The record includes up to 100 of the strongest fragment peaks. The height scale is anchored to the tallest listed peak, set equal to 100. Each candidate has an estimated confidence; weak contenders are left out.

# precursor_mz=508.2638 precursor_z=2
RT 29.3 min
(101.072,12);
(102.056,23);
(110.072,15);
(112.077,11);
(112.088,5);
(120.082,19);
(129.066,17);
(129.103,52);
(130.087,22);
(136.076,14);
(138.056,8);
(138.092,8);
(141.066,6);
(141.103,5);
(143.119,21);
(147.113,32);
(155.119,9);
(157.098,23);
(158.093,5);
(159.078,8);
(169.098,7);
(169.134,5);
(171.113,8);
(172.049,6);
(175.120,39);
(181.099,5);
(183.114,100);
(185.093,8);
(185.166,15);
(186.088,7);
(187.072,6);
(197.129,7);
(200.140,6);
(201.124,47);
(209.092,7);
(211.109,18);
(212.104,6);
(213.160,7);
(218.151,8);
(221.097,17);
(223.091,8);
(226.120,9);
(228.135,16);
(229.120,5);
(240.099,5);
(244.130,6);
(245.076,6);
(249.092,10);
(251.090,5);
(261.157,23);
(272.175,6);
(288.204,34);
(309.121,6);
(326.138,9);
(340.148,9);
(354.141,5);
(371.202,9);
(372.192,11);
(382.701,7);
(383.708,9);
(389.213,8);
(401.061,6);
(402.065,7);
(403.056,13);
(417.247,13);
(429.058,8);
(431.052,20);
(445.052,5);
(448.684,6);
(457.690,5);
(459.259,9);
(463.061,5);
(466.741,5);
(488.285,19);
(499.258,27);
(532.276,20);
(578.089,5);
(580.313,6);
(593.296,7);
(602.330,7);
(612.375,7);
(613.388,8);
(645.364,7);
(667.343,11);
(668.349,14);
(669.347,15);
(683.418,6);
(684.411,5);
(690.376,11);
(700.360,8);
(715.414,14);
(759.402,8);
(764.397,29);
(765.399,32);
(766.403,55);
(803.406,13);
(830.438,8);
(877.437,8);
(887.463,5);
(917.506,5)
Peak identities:
175.120 y1 +R
288.204 y2 +I
417.247 y3 +E
532.276 y4 +N(+0.98)
645.364 y5 +I
759.402 y6 +N
830.438 y7 +A
887.463 y8 +G
186.088 b2 +QG
371.202 y6-H2O²⁺
240.099 b3-NH3
354.141 b4-NH3
101.072 a1
158.093 a2
499.258 precursor-H2O²⁺
102.056 imm. E
112.088 imm. R-NH3
Candidate: QGANIN(+0.98)EIR
Confidence in the match: 0.99
Modified residues: deamidation on N6; Molecular formula: C41H70N14O16; Calculated monoisotopic mass: 1014.5094 Da; Error: +3.6 ppm; Explained intensity: 18%; Protein: Poly(rC)-binding protein 1 (PCBP1, Q15365); Protein positions: 298-306

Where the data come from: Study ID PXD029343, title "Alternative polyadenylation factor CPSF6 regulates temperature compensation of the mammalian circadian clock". The sample is from Homo sapiens. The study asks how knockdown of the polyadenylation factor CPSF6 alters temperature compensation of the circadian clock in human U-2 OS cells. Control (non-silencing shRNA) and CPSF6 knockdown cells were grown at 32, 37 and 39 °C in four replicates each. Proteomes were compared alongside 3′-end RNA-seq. Sample details: strain: U-2 OS; material: cells. Digestion was done with trypsin. The fragmentation method was HCD, and the measurements were made on Q Exactive HF.